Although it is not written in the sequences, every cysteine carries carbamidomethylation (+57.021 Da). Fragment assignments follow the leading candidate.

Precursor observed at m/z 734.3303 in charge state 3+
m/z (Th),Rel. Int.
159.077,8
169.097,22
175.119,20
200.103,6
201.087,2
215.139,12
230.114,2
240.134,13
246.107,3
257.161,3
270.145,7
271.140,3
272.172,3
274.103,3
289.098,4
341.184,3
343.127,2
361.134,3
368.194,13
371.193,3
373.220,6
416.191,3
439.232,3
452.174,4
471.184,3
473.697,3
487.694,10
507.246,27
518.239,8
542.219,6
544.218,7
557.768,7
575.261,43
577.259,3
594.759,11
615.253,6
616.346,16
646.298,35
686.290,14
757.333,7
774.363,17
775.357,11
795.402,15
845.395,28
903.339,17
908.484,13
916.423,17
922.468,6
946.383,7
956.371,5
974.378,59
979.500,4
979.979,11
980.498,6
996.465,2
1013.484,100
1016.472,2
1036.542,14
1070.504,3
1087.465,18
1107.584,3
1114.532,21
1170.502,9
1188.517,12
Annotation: 175.119 y1, 518.239 y4, 575.261 y5, 646.298 y6, 774.363 y7, 845.395 y8, 916.423 y9, 1013.484 y10, 507.246 y10^2+, 1114.532 y11, 557.768 y11^2+, 544.218 b5, 615.253 b6, 686.290 b7, 903.339 b9, 452.174 b9^2+, 974.378 b10, 487.694 b10^2+, 1087.465 b11, 1188.517 b12, 594.759 b12^2+, 757.333 y7-NH3, 996.465 y10-NH3, 956.371 b10-H2O, 1170.502 b12-H2O, 946.383 a10, 159.077 int(SA), 169.097 int(PA), 200.103 int(AQ), 215.139 int(IT), 230.114 int(SAA), 240.134 int(PAA), 270.145 int(TPA), 271.140 int(AAQ), 289.098 int(ACG), 341.184 int(TPAA), 368.194 int(PAAQ), 439.232 int(PAAQA)
Assignment: GFDHSAACGAITPAAQAGPMDR
Confidence: confident
Modifications: only the fixed ones
Chemical formula: C91H141N29O31S2
Monoisotopic mass: 2199.9790 Da
From protein: Fumarylacetoacetate (FAA) hydrolase (Pden_3437, A1B7L4)
Protein's organism: Paracoccus denitrificans
Observed mass: 2199.969 Da
Stretches of unproven order: G1-S5, C8-G9, P19-D21

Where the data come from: Taxonomy: Paracoccus denitrificans PD1222. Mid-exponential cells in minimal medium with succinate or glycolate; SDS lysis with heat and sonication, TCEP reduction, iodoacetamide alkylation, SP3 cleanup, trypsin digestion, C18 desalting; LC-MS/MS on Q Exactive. Conditions of this sample: strain: PD1222; material: cells; time: mid-exponential phase; extract: SDS lysate, tryptic peptides (SP3). Digestion protease: trypsin. These spectra were measured on Q Exactive.